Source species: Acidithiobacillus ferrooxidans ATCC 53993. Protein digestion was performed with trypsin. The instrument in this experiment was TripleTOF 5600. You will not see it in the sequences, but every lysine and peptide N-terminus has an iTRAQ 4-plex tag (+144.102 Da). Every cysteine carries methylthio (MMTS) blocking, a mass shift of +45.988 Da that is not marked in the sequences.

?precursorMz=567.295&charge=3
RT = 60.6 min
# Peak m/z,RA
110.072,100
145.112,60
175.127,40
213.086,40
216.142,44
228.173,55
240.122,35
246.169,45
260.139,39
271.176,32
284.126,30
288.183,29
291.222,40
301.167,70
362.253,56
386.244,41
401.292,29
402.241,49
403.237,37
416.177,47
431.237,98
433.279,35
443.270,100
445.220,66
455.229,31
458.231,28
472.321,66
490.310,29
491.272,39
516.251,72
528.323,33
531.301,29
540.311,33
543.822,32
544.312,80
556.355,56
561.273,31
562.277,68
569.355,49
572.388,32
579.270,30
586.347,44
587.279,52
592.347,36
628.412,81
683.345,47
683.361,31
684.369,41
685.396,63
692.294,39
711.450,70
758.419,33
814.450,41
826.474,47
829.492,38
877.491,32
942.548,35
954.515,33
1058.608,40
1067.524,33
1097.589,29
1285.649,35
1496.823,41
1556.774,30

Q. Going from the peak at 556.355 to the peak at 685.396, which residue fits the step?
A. That is a gap of 129.041, so it matches glutamate (E) (residue mass 129.043).

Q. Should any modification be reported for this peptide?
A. No, nothing to report.

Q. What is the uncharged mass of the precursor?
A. That works out to 1698.863 Da: (m/z − 1.00728) × 3.

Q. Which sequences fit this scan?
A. LAGGIEEKPTPDAGG - 90%

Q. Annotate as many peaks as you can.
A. 416.177 = y5 | 386.244 = b3 | 443.270 = b4 | 556.355 = b5 | 685.396 = b6 | 814.450 = b7 | 543.822 = b8^2 | 592.347 = b9^2 | 1496.823 = b12

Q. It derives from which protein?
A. Prolyl 4-hydroxylase alpha subunit Fe(2+) 2OG dioxygenase domain-containing protein (DN052_00285, A0A2W1K4F1), residues 246 to 260.